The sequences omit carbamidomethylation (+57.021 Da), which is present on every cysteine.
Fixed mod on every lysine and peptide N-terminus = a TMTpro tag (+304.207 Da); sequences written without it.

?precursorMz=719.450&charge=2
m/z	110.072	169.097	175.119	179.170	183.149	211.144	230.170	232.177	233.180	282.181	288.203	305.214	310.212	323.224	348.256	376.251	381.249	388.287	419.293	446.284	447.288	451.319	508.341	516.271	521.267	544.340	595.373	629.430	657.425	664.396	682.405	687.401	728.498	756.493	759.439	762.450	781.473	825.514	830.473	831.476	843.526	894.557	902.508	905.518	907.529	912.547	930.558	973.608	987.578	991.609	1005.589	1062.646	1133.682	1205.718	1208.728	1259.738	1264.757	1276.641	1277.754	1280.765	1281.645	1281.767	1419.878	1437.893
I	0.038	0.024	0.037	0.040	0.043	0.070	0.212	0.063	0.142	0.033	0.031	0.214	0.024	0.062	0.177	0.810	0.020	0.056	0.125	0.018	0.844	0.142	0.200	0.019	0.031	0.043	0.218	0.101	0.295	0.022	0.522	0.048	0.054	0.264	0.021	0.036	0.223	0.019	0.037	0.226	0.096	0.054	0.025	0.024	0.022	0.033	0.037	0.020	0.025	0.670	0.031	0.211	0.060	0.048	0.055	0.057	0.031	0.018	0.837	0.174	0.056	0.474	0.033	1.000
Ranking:
1. AAPLVSSGK (secure)
Theoretical neutral mass: 1436.8848 Da
Protein: Ubiquitin-associated protein 2 isoform X1 (UBAP2, A0A9F2QWV8)
Organism: Python bivittatus
Residues the ladder does not order: none
Peaks accounted for: 169.097 internal AP; 183.149 internal PL-CO; 211.144 internal PL; 282.181 internal APL; 305.214 whole tag; 310.212 internal PLV; 348.256 a1; 376.251 b1; 381.249 internal APLV; 419.293 a2; 447.288 b2; 451.319 y1; 508.341 y2; 544.340 b3; 595.373 y3; 629.430 a4; 657.425 b4; 664.396 y4-H2O; 682.405 y4; 728.498 a5; 756.493 b5; 781.473 y5; 825.514 b6-H2O; 843.526 b6; 894.557 y6; 912.547 b7-H2O; 930.558 b7; 973.608 y7-H2O; 987.578 b8; 991.609 y7; 1062.646 y8; 1437.893 prec

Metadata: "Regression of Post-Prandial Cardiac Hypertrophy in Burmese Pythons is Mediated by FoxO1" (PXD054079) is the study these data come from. The sample was taken from Python bivittatus. Experimental condition: material: heart ventricle tissue; mixed: pooled feeding timepoints (TMT multiplex). Digestion was done with trypsin. MS used: Q Exactive HF-X. Charge deconvolution was applied to those fragments whose charge was readable.